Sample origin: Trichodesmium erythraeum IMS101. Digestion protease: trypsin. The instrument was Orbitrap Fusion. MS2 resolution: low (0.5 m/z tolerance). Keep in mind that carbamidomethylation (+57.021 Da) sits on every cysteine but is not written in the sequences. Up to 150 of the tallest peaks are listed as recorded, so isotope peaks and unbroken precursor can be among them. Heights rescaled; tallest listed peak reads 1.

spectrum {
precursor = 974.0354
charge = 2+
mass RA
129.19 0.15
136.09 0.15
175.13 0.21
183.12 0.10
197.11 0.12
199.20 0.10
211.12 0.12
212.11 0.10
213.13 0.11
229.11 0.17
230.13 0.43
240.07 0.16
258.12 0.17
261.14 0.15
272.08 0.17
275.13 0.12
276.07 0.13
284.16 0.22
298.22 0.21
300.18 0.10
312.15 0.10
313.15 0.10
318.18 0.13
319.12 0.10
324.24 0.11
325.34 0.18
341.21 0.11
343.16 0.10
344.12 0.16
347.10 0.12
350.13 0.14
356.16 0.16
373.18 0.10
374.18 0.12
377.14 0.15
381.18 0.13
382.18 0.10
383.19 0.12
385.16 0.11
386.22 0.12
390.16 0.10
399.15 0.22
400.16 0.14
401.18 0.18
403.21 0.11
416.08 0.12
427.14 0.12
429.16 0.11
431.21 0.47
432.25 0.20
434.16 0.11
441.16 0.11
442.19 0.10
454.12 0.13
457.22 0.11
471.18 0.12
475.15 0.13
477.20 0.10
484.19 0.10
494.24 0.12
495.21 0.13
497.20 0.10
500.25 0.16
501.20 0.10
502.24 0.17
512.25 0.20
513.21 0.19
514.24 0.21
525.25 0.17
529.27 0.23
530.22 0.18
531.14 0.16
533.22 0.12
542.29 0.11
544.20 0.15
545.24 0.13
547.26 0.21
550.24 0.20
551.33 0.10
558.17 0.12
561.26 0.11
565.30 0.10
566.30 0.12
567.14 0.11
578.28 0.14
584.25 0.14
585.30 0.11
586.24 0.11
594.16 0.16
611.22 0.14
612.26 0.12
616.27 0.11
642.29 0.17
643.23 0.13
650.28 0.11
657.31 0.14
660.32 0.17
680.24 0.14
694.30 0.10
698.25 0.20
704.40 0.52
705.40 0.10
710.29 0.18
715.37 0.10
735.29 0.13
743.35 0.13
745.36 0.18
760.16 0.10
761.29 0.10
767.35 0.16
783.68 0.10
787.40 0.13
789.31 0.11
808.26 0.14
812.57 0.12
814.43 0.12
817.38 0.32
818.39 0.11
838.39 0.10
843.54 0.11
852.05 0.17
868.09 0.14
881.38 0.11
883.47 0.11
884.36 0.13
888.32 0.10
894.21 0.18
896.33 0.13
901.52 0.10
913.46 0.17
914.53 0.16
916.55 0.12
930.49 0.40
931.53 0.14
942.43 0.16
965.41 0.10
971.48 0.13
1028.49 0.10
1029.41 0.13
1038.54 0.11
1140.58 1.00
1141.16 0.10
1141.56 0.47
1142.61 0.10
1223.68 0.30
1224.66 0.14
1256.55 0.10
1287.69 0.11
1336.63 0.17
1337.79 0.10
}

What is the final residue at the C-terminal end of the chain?
Lysine, K.

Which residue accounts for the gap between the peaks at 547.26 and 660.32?
A residue mass of 113.08, that of leucine or isoleucine (L/I), matches the observed gap of 113.06.

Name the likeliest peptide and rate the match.
1. TQFGLLM[+15.9949]PILLGTDGVQK (confidence 99%)

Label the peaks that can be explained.
b2-NH3	213.13
b2	230.13
y2-NH3	258.12
y2	275.13
y3-H2O	356.16
y3	374.18
b3	377.14
b4-H2O	416.08
y4	431.21
b4	434.16
b5-H2O or y5-NH3	529.27
b5	547.26
b6-H2O	642.29
b6	660.32
y7	704.40
y7 iso1	705.40
b7-H2O	789.31
y8	817.38
y8 iso1	818.39
y9	930.49
y9 iso1	931.53
y11	1140.58
y12	1287.69

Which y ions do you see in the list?
y2, y3, y4, y7, y8, y9, y11 and y12.

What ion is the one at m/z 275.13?
What appears at m/z 275.13 is y2, namely the last 2 residues (QK), charge 1+.

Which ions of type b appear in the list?
b2, b3, b4, b5 and b6.